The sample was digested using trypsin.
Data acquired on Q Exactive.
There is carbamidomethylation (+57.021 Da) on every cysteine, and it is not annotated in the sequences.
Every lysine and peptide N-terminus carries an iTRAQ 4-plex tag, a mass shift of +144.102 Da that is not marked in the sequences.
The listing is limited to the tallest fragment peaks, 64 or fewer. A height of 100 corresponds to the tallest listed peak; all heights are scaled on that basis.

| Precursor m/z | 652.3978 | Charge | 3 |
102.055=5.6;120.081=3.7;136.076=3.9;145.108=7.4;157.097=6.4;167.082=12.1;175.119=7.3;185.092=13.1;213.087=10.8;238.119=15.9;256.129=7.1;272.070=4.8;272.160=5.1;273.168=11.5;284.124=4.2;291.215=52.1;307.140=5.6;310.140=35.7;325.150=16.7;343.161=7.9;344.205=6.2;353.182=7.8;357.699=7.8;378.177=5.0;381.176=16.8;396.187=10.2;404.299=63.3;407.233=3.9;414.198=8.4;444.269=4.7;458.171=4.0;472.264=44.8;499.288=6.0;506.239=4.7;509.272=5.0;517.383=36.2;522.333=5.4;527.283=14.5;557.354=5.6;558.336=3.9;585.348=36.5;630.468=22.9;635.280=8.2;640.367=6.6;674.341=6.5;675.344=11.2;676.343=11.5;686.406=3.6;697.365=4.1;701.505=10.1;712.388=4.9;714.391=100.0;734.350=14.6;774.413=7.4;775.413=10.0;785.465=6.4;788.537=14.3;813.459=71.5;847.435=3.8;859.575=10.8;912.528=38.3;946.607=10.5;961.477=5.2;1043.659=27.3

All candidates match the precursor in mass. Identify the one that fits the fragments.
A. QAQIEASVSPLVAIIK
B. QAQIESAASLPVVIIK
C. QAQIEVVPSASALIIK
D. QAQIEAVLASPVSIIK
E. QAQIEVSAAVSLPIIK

C
Matched b and y ions per candidate: 8 for A, 8 for B, 17 for C, 8 for D and 9 for E.

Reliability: 0.99
Fragment annotation:
| m/z | ion |
|---|---|
| 102.055 | imm(E) |
| 145.108 | intact tag |
| 157.097 | int PS-CO |
| 167.082 | int PS-H2O |
| 185.092 | int PS |
| 238.119 | int PSA-H2O |
| 256.129 | int PSA |
| 272.160 | int SAL |
| 273.168 | b1+ |
| 291.215 | y1+ |
| 343.161 | int PSAS |
| 344.205 | b2+ |
| 404.299 | y2+ |
| 414.198 | int PSASA |
| 444.269 | a3+ |
| 472.264 | b3+ |
| 517.383 | y3+ |
| 522.333 | y9++ |
| 527.283 | int PSASAL |
| 557.354 | a4+ |
| 585.348 | b4+ |
| 630.468 | y4+ |
| 697.365 | b5-NH3+ |
| 701.505 | y5+ |
| 714.391 | b5+ |
| 785.465 | a6+ |
| 788.537 | y6+ |
| 813.459 | b6+ |
| 859.575 | y7+ |
| 912.528 | b7+ |
| 946.607 | y8+ |
| 1043.659 | y9+ |